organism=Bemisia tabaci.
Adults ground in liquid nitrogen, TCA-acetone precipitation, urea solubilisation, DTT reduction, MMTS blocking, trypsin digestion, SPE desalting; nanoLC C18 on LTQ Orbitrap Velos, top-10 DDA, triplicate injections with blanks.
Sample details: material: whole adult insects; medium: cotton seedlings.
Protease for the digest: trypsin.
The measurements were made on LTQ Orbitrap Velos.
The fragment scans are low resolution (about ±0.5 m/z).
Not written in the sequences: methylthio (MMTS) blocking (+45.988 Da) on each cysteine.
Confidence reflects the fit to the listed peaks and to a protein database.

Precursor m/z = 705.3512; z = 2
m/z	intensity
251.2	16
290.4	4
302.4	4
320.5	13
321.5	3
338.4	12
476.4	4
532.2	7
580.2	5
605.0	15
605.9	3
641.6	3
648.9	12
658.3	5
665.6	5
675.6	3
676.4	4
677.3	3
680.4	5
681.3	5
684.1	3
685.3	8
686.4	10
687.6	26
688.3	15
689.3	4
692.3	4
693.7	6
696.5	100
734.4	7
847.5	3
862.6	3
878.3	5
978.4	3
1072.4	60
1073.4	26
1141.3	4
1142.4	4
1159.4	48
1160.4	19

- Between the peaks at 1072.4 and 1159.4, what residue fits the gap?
  Peak-to-peak difference 87.0; matches serine (S), residue mass 87.0.

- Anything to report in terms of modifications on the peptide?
  No.

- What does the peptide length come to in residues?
  It has 13 residues.

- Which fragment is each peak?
  532.2 y_5 | 734.4 y_7 +SD | 847.5 y_8 +L | 1072.4 y_10 +PQ | 1159.4 y_11 +S | 580.2 y_11^2 | 648.9 y_12^2 +H | 251.2 b_2 +LH | 676.4 b_6 | 878.3 b_8 +SD | 1141.3 y_11-H2O | 658.3 b_6-H2O | 338.4 b_3 or b_6^2 | 696.5 precursor-H2O^2 | 1073.4 y_10 M+1 | 1160.4 y_11 M+1

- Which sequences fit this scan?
    LHSPQLSDAENAK (confidence 99%)

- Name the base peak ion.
  Peak m/z 696.5 -> precursor-H2O^2: the whole peptide after loss of water.